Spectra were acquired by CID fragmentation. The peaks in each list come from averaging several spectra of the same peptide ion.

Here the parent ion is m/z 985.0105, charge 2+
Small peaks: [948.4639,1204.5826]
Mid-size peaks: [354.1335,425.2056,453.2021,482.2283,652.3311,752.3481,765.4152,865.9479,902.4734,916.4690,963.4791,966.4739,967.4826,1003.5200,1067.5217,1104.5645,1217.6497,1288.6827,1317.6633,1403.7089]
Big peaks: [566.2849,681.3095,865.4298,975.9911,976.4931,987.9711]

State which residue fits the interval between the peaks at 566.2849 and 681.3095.
The spacing comes out at 115.0246. That corresponds to aspartate (D), residue mass 115.0269.

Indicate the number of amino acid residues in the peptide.
Length: 18 residues.

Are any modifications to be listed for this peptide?
No modification to report.

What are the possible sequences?
HTDVIDAITTHLGIGSYR
P(correct): 0.99

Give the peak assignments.
425.2056 -> y3 +SYR | 482.2283 -> y4 +G | 652.3311 -> y6 +GI | 765.4152 -> y7 +L | 902.4734 -> y8 +H | 1003.5200 -> y9 +T | 1104.5645 -> y10 +T | 1217.6497 -> y11 +I | 1288.6827 -> y12 +A | 1403.7089 -> y13 +D | 865.9479 -> y16^2+ +DVI | 916.4690 -> y17^2+ +T | 354.1335 -> b3 +HTD | 453.2021 -> b4 +V | 566.2849 -> b5 +I | 681.3095 -> b6 +D | 752.3481 -> b7 +A | 865.4298 -> b8 +I | 966.4739 -> b9 +T | 1067.5217 -> b10 +T | 1204.5826 -> b11 +H | 1317.6633 -> b12 +L | 948.4639 -> b9-H2O | 975.9911 -> parent-H2O^2+ | 976.4931 -> parent-NH3^2+

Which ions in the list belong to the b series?
b3, b4, b5, b6, b7, b8, b9, b10, b11 and b12.